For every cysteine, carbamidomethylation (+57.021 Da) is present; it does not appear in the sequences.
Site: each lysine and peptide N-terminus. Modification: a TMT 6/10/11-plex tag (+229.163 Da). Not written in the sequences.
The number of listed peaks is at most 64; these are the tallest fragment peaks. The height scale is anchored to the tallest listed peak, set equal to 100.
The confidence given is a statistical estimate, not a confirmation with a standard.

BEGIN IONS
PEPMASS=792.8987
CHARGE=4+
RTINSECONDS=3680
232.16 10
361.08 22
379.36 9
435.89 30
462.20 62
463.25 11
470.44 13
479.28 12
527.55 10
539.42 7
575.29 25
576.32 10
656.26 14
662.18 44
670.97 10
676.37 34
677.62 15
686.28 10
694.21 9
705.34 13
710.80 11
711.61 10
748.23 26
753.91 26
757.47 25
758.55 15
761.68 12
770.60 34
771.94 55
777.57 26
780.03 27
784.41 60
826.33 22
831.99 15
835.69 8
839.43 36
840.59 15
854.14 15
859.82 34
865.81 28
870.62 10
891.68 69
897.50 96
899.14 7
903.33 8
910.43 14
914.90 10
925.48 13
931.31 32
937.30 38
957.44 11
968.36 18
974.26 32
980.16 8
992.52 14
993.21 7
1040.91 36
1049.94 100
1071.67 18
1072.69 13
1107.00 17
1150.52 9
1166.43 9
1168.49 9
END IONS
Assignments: 232.16 -> y2, 361.08 -> y3, 462.20 -> y4, 463.25 -> y4 isotope, 539.42 -> b3, 575.29 -> y5, 576.32 -> y5 isotope, 670.97 -> y12(2+) or b11(2+), 676.37 -> y6, 686.28 -> b4, 757.47 -> b5, 758.55 -> b5 isotope, 770.60 -> b13(2+), 839.43 -> y7, 840.59 -> y7 isotope, 870.62 -> b6, 910.43 -> y8, 914.90 -> y16(2+) or b15(2+), 1049.94 -> y19(2+), 1071.67 -> b8, 1072.69 -> b8 isotope, 1168.49 -> y10
First choice: PVIFALSNPTAQAECTAEEAYTLTEGR
Estimated confidence: 0.99
Alternatives: n/a
Modifications: only the fixed ones; Error: +0.3 ppm; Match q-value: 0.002; Protein match: NAD-dependent malic enzyme, mitochondrial (ME2, P23368); Protein positions: 414-440; Protein's organism: Homo sapiens

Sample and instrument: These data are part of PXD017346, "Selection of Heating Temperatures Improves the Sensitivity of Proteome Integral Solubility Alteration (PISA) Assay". Sample source (organism): Homo sapiens. The sample: material: cell line lysate. The peptides come from proteins digested with trypsin. Instrument: Orbitrap Fusion; fragmentation: CID. Fragment masses are of low resolution, good to about 0.5 m/z.